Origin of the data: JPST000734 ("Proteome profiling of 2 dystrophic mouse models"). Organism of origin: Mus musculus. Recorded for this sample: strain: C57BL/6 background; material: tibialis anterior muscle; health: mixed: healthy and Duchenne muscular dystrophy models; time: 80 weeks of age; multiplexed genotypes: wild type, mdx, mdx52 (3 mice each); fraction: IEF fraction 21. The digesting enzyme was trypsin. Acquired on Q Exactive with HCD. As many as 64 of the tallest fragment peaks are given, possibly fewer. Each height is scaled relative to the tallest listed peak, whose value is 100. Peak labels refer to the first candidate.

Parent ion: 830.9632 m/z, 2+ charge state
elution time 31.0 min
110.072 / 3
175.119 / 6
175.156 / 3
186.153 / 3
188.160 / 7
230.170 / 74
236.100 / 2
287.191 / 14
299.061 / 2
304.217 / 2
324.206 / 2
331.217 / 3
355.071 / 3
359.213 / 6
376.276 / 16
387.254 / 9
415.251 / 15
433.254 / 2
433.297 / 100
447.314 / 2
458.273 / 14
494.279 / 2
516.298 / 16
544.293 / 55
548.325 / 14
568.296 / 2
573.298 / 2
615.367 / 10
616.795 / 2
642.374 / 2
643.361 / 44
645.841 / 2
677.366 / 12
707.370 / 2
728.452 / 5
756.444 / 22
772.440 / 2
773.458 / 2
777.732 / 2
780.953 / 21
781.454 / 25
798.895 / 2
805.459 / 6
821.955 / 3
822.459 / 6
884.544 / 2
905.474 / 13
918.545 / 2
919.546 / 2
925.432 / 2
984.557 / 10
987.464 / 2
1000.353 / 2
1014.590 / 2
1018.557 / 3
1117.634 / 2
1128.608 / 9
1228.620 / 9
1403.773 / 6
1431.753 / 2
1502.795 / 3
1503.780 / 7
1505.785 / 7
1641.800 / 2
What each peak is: y2 = 433.297; cleaved tag = 230.170; b3 = 544.293; b4 = 643.361; b5 = 756.444; a3 = 516.298; y1 = 376.276; b2 = 415.251; b1 = 287.191; y3 = 548.325; y5 = 905.474; y4 = 677.366; b6 = 984.557; a4 = 615.367; a2 = 387.254; b8 = 1228.620; a5 = 728.452; parent-H2O++ = 821.955; y6 = 1018.557; y7 = 1117.634
Rank 1: (tmt)-GQEVIK(succ)EDGK(tmt)
Certainty: 0.90
Other contenders: none
Modified residues: a TMT 6/10/11-plex tag on the N-terminus, succinylation on K6 and a TMT 6/10/11-plex tag on K10
Elemental formula: C66[13C]8H123N15[15N]2O25
Theoretical neutral mass: 1659.9085 Da
Error: +2.0 ppm
Share of listed intensity explained: 70%
Backbone bonds with an ion: 9 of 9
Source protein: Titin (Ttn, A2ASS6)
Measured neutral mass: 1659.912 Da